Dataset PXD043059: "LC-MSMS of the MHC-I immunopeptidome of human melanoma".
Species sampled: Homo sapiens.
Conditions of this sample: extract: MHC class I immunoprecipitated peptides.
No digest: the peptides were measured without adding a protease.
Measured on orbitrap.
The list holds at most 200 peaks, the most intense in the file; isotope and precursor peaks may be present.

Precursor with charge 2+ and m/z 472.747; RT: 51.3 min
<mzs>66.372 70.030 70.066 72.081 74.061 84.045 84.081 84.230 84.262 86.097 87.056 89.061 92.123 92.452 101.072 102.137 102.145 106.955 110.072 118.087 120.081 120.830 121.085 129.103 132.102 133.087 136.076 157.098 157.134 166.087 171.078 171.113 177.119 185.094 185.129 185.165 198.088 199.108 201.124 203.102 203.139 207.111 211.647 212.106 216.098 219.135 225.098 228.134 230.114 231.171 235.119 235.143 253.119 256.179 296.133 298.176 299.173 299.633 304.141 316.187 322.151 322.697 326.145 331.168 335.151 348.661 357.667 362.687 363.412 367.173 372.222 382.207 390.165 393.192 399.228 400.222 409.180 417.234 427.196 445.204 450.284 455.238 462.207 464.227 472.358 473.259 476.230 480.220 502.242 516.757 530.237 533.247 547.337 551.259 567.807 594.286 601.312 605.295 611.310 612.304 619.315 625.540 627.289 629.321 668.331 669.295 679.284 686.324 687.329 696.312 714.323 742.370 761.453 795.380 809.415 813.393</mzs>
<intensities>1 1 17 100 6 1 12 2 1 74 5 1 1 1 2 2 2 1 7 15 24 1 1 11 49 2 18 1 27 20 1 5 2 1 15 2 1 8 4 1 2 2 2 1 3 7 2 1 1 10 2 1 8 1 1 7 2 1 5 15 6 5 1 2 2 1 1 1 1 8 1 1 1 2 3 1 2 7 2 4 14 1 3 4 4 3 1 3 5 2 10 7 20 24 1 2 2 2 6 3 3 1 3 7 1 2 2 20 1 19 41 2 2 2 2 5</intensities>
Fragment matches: 72.08 V immonium | 86.10 L/I immonium | 132.10 y1 | 714.32 b7 | 551.26 b6 | 686.32 a7 | 696.31 b7-H2O | 136.08 Y immonium | 70.07 P immonium | 231.17 y2 | 367.17 int(HSAA) | 533.25 b6-H2O | 110.07 H immonium | 322.15 b3 | 813.39 b8 | 304.14 b3-H2O | 464.23 p-NH3^2 | 462.21 b5-H2O | 480.22 b5 | 627.29 int(PHSAAY) | 795.38 b8-H2O | 225.10 int(HS) | 393.19 int(PHSA) | 409.18 b4 | 235.12 int(PH) | 230.11 int(SAA) | 348.66 b7-H2O^2 | 185.09 b2 | 357.67 b7^2 | 157.10 a2 | 296.13 int(HSA) | 687.33 a7+i
Best candidate: SPHSAAYVL (prob. 99%)
Mods: none
Backbone bonds with an ion: 7 of 8
Protein match: E3 ubiquitin-protein ligase MIB1 (MIB1, Q86YT6)
Precursor neutral mass: 943.479 Da
Residues whose order the peaks leave open: S1-P2